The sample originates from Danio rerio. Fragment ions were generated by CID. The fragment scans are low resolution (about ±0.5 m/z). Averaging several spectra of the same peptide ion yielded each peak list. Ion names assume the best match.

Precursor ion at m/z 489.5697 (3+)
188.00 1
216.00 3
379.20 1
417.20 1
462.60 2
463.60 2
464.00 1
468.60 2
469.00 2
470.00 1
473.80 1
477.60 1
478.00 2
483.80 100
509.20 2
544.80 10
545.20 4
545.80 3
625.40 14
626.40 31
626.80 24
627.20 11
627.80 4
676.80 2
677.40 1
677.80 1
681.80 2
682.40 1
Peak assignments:
| m/z | ion |
|---|---|
| 544.80 | y10 2+ |
| 626.40 | y11 2+ |
| 676.80 | y12 2+ |
| 216.00 | b2 |
| 483.80 | prec-H2O 3+ |
Ranking:
1) NTYAALSVM(+15.99)HSEK	firm
Mods: oxidation on M9; Elemental formula: C62H99N17O22S; Calculated monoisotopic mass: 1465.6871 Da; Bond coverage: 3 of 12; Stretches of unproven order: A4-K13